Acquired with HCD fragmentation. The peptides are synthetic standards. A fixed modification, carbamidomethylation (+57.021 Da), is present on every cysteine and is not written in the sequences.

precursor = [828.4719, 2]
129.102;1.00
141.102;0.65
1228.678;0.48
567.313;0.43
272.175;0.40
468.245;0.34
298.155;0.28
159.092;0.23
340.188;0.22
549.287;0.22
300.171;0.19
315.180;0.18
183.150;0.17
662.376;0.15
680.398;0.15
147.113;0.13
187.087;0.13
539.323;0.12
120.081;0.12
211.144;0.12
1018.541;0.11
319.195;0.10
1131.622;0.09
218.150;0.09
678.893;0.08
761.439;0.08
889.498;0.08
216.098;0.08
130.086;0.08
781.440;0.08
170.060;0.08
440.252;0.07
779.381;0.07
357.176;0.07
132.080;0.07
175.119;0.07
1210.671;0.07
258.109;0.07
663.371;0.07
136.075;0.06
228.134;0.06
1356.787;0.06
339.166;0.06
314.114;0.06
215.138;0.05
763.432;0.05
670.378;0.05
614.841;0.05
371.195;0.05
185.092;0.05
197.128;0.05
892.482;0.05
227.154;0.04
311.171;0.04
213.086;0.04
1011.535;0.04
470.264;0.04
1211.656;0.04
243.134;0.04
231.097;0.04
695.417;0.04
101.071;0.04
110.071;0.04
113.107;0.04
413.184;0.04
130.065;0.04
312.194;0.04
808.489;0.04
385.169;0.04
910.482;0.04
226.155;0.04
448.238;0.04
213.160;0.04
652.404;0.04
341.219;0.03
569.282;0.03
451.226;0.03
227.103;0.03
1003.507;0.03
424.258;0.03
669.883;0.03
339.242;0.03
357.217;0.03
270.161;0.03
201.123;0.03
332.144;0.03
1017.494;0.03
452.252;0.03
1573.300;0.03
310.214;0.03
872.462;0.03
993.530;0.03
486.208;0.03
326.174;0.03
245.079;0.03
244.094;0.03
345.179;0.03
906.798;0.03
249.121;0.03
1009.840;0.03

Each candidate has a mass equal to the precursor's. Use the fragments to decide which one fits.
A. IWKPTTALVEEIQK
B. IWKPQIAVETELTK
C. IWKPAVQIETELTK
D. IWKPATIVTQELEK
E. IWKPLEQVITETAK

IWKPLEQVITETAK (E). The number of matched b and y ions is 7 for A, 7 for B, 8 for C, 7 for D and 14 for E.

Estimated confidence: near certain
What each peak is: 129.102 = y1-H2O, 1228.678 = y11, 567.313 = int. PLEQV, 272.175 = a2, 468.245 = int. PLEQ, 159.092 = imm W, 340.188 = int. PLE, 549.287 = y5, 300.171 = b2, 662.376 = y6, 680.398 = int. PLEQVI, 147.113 = y1, 1018.541 = y9, 319.195 = y3, 1131.622 = y10, 218.150 = y2, 678.893 = y12²⁺, 761.439 = y7, 889.498 = y8, 130.086 = y1-NH3, 357.176 = int. EQV, 1210.671 = y11-H2O, 339.166 = int. EQV-H2O, 670.378 = y12-NH3²⁺, 614.841 = y11²⁺, 371.195 = int. LEQ, 470.264 = int. LEQV, 1211.656 = y11-NH3, 101.071 = imm Q, 448.238 = y4, 341.219 = int. QVI, 669.883 = y12-H2O²⁺, 201.123 = y2-NH3, 332.144 = int. TET